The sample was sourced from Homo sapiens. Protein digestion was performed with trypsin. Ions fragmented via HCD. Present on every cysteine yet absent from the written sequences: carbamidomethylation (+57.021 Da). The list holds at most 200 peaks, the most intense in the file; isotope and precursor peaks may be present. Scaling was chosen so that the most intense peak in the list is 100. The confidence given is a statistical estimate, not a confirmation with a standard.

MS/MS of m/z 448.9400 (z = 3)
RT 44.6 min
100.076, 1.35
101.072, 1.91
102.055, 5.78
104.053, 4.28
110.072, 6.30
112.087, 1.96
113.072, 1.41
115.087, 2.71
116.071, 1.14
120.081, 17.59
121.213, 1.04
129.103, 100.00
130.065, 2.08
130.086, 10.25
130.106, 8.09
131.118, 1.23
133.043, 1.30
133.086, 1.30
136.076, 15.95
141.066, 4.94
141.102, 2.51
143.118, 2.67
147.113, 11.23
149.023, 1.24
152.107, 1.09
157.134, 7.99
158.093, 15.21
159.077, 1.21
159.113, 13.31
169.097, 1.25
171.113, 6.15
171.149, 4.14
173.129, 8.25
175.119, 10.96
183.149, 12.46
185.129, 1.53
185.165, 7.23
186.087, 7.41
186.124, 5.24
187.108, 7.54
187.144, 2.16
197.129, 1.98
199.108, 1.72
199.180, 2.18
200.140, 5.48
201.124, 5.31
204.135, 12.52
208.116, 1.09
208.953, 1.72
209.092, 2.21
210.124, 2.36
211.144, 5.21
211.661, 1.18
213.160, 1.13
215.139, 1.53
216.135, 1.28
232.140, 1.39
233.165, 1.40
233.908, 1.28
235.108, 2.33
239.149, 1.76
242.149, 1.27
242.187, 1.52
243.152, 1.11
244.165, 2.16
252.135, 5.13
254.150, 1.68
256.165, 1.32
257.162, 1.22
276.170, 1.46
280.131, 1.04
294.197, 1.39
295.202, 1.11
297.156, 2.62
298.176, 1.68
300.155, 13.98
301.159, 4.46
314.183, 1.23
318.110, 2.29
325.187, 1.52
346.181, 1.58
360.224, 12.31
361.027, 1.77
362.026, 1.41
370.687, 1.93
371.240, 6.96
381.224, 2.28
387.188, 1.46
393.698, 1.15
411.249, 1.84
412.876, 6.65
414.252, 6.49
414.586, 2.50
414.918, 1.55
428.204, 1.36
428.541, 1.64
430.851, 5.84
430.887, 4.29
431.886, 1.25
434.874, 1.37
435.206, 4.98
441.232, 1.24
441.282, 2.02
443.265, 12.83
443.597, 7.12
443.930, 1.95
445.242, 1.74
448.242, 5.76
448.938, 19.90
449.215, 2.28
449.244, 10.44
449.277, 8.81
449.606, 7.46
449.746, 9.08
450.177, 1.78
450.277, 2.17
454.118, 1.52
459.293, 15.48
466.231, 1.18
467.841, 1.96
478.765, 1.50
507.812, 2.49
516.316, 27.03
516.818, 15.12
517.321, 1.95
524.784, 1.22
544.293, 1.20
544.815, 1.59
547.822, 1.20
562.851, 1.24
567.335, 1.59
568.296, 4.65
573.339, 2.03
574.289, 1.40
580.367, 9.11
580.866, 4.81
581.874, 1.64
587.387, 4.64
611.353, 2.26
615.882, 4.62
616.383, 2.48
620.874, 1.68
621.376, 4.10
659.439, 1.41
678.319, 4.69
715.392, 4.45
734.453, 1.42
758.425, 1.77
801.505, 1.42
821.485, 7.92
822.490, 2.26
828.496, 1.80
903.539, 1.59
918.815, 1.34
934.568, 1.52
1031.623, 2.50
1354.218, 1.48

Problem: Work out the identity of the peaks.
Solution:
- y1, 147.113
- y2, 204.135
- y3++, 152.107
- y4, 360.224
- y5, 459.293
- y6, 587.387
- y6++, 294.197
- y7, 734.453
- y8, 821.485
- y8++, 411.249
- y9, 934.568
- y10, 1031.623
- y10++, 516.316
- y11++, 580.367
- y12++, 615.882
- b2, 186.087
- b3, 314.183
- b6, 611.353
- b7, 758.425
- y1-H2O, 129.103
- y1-NH3, 130.086
- y2-H2O, 186.124
- y2-NH3, 187.108
- b3-NH3, 297.156
- b5-NH3++, 254.150
- a2, 158.093
- precursor-NH3+++, 443.265
- precursor+++, 448.938
- internal-VGV, 256.165
- internal-PLS, 298.176
- internal-PLSF, 445.242
- internal-PLSFK, 573.339
- imm. F, 120.081
- y1-H2O iso1, 130.106
- precursor-NH3+++ iso1, 443.597
- precursor-NH3+++ iso2, 443.930
- precursor+++ iso1, 449.277
- y10++ iso1, 516.818
- y10++ iso2, 517.321
- y11++ iso1, 580.866
- y12++ iso1, 616.383
- y8 iso1, 822.490

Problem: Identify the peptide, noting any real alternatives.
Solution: NAKPLSFKVGVGK (prob. 99%)